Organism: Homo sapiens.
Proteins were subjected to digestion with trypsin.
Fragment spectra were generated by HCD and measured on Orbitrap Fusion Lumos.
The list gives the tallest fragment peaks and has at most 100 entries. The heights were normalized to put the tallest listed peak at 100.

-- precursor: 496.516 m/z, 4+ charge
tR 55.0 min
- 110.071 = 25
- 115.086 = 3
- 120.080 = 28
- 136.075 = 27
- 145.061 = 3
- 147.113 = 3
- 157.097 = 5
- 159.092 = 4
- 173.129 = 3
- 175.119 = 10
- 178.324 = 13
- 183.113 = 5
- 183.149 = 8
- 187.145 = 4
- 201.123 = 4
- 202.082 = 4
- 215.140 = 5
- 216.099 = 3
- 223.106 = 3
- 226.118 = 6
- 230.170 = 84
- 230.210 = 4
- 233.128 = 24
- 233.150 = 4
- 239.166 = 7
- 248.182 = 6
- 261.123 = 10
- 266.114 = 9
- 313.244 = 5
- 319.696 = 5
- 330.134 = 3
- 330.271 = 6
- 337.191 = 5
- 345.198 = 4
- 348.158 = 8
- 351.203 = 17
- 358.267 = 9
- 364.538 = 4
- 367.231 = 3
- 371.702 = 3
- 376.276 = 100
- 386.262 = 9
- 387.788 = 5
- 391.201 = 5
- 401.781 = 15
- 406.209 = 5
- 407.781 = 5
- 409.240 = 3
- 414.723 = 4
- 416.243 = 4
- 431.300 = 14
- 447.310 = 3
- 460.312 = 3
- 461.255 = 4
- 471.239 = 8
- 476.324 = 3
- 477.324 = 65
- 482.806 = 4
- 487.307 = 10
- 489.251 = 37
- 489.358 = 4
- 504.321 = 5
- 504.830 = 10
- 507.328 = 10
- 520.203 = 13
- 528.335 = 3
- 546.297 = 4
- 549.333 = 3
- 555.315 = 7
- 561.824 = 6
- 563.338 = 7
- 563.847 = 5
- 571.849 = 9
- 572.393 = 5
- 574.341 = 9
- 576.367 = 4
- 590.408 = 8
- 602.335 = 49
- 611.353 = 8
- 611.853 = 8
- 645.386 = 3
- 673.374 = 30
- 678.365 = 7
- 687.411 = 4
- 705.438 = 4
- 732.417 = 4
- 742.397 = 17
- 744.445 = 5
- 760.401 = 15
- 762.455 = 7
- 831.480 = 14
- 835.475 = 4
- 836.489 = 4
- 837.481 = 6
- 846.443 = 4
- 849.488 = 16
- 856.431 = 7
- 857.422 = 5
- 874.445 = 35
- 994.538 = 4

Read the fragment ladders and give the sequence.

The precursor ion at m/z 496.516 carries charge 4+, so its neutral mass is 1982.035 Da.

y series | from C-terminus | start H2O + H+ (19.018):
y1 376.276: +357.258 = K(+229.16)
y2 477.324: +101.048 = T
y3 590.408: +113.084 = L/I
y4 705.438: +115.030 = D
y5 762.455: +57.017 = G
y6 849.488: +87.033 = S
From the end of the y ladder to the whole peptide (MH+): 1133.55 = an open gap

Starting from a proton (1.007), the b series reads from the N-terminus:
b1 345.198: +344.191 = D with the terminal +229.16
b3 489.251: +144.053 = possibly G + S (order not shown)
b4 602.335: +113.084 = L/I
b5 673.374: +71.039 = A
b6 760.401: +87.027 = S
b7 874.445: +114.044 = N

From b 874.445, y 849.488 and the neutral mass: 260.12 = possibly L/I + M(+15.99), or P + Y (order not shown)

Reading, N- to C-terminus: (tmt)-D{144.053}LASN{260.12}SGDLTK(tmt) (unresolved stretches are given as masses). Mass does not tell L from I, so L stands for either.

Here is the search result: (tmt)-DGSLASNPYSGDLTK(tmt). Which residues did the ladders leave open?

The gap of 144.053 is GS, calculated 144.053.
The gap of 260.12 is PY, calculated 260.116.
The peptide's calculated mass is 1982.036 Da.

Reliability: 0.99
Identified fragments:
ion	m/z
y1	376.276
y2	477.324
y2(2+)	239.166
y3	590.408
y4	705.438
y5	762.455
y6	849.488
b1	345.198
b3	489.251
b4	602.335
b5	673.374
b6	760.401
b7	874.445
y1-H2O	358.267
y3-H2O	572.393
y5-H2O	744.445
y6-H2O	831.480
y6-H2O(2+)	416.243
y7-H2O	994.538
y8-H2O(2+)	546.297
b3-H2O	471.239
b6-H2O	742.397
b7-H2O	856.431
b7-NH3	857.422
a3	461.255
a4	574.341
int GS	145.061
int SL-CO	173.129
int SL-H2O	183.113
int LT-CO	187.145
int SL	201.123
int SN	202.082
int LT	215.140
int PY-CO	233.128
int PY	261.123
int PYS	348.158
int PYSGD	520.203
Imm-Y	136.075
intact tag	230.170